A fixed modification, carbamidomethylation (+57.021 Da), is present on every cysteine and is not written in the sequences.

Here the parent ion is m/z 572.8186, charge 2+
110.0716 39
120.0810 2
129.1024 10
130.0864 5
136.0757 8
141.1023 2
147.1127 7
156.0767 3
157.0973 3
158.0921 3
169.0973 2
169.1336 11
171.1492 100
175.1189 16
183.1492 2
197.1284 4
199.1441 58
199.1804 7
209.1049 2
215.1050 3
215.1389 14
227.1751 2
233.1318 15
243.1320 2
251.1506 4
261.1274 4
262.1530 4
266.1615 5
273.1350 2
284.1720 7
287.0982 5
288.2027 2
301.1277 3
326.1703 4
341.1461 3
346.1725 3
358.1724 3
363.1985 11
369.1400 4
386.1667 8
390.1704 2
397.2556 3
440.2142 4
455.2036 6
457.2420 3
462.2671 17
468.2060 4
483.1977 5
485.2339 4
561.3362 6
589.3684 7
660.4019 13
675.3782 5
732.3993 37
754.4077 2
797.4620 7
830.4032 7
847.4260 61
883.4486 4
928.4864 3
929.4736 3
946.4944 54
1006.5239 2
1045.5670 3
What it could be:
1. VVVDGNVVTSR - 0.99
Modified residues: none
Calculated mass: 1143.6248 Da
Precursor error: -1.9 ppm
Share of listed intensity explained: 62%
Cleavages seen: 10 of 10
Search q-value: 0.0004
From protein: Protein dj-1beta-like (LOC118280343, A0A9R0F3N4)
Location: 182-192
Species: Spodoptera frugiperda
Fragment matches:
ion	m/z
y(1)-NH3	158.0921
a(2)	171.1492
y(1)	175.1189
b(2)	199.1441
y(2)	262.1530
internal DGN	287.0982
y(3)-NH3	346.1725
y(3)	363.1985
internal VDGN	386.1667
y(4)	462.2671
y(5)	561.3362
y(6)	675.3782
y(7)	732.3993
y(8)-NH3	830.4032
y(8)	847.4260
y(9)-H2O	928.4864
y(9)-NH3	929.4736
y(9)	946.4944
y(10)	1045.5670

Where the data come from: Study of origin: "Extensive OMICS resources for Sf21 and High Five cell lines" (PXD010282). Species listed for the study: Spodoptera frugiperda and Trichoplusia ni. Sample details: strain: Sf21; material: cells; extract: tryptic peptides, high pH reversed-phase prefractionated; method: MaxQuant Andromeda peak list, HCD FTMS. For digestion, trypsin was used. Multiply charged fragments may be listed at their singly charged m/z, since the data were charge-deconvoluted.